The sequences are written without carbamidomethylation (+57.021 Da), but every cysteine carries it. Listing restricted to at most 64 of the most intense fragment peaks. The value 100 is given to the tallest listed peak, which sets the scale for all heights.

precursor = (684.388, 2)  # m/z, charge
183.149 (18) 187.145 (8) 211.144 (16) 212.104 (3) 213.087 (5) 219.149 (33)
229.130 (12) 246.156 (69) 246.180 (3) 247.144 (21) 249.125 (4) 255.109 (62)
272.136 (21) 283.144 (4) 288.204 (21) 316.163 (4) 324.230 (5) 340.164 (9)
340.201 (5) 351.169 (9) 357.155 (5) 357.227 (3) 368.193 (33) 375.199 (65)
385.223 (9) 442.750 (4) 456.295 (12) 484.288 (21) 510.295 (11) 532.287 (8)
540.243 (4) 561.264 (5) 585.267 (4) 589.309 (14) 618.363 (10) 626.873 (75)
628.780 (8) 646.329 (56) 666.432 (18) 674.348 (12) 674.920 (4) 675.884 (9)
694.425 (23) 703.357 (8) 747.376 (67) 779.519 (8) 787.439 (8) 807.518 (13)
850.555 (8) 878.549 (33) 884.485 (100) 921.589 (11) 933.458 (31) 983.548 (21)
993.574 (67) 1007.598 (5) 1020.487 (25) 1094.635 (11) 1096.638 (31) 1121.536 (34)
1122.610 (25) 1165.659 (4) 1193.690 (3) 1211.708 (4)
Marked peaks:
183.149,PI-CO internal
211.144,PI internal
229.130,y2-NH3
246.156,y2
255.109,b2-NH3
272.136,b2
324.230,PII internal
357.227,a3
368.193,b3-NH3
375.199,y3
385.223,b3
442.750,y8 2+
456.295,a4
484.288,b4
510.295,PIIAD internal
561.264,y5
618.363,y11-NH3 2+
626.873,y11 2+
666.432,a6
674.348,y6
694.425,b6
787.439,y7
850.555,a8
878.549,b8
884.485,y8
983.548,y9
993.574,b9
1096.638,y10
1122.610,b10
Likeliest peptide: DRLVPIIADEAR (99%)
PTMs: none; Theoretical neutral mass: 1366.7569 Da; Share of listed intensity explained: 63%

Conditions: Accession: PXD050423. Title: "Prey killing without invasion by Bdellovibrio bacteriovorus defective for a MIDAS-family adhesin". Sample conditions: organism: Escherichia coli prey with Bdellovibrio bacteriovorus predator; strain: B. bacteriovorus HD100 Δbd0875 on E. coli S17-1; material: empty bdelloplasts enriched by Percoll gradient; genotype: predator deletion of bd0875 (MIDAS adhesin). Proteins were proteolysed with trypsin. Recorded with HCD fragmentation (instrument: Q Exactive).